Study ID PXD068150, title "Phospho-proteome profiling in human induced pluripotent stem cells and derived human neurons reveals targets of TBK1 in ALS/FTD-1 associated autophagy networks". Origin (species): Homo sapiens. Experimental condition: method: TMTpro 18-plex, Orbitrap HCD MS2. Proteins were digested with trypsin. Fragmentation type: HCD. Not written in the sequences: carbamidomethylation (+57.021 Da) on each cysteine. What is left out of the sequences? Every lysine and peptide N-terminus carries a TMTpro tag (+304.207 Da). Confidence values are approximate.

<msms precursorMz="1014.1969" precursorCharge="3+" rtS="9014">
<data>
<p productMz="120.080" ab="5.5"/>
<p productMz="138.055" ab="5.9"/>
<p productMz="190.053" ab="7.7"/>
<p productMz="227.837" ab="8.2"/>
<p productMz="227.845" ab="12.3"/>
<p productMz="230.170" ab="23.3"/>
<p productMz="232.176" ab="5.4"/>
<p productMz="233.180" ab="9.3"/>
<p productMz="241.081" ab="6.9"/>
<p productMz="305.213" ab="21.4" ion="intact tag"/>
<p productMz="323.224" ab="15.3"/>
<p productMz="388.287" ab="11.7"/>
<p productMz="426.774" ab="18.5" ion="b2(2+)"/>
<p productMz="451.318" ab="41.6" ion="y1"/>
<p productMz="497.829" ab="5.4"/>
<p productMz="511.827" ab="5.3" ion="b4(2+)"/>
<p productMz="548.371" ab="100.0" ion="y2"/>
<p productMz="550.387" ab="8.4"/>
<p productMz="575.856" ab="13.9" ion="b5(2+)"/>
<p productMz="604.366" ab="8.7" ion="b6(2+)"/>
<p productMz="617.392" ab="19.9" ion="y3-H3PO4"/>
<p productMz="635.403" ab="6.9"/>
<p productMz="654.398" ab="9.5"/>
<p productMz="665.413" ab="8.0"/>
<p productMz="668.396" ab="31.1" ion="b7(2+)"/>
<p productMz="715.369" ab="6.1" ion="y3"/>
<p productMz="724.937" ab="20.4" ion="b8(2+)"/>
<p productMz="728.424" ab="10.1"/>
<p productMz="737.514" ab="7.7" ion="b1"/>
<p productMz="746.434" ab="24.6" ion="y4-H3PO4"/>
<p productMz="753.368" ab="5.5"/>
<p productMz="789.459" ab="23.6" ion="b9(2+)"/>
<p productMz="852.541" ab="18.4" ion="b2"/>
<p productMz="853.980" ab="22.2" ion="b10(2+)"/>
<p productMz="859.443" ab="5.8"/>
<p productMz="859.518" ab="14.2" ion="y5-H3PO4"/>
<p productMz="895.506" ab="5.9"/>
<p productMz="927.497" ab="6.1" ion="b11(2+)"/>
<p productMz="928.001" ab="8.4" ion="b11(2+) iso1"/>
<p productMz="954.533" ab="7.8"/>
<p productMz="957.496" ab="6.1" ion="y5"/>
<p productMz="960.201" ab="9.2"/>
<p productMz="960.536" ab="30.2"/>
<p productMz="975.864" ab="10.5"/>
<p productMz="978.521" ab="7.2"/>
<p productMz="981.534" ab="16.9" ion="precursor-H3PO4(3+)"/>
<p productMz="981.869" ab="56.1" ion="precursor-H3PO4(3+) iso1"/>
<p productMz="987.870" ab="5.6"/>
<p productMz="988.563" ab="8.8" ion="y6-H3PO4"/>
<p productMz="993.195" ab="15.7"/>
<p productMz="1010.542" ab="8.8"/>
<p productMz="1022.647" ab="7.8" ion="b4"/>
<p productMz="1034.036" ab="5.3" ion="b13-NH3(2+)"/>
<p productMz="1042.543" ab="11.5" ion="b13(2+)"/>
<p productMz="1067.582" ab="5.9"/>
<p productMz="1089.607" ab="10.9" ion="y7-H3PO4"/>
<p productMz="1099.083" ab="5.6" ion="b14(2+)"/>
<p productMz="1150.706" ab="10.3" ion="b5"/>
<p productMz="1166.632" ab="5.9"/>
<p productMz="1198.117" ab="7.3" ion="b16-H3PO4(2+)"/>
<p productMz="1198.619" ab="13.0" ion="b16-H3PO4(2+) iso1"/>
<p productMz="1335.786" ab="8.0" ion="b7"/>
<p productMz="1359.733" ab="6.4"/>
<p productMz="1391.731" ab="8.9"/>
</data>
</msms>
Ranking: {"KDGLQGQLEEM(+15.99)TELES(+79.97)PK": "99%"}
Modified residues: oxidation on M11 and phosphorylation on S16
Theoretical neutral mass: 3039.5657 Da
Backbone bonds with an ion: 15 of 17
Source protein: Keratinocyte-associated protein 3 (KRTCAP3, Q53RY4)
Residues whose order the peaks leave open: G3-L4, T12-E13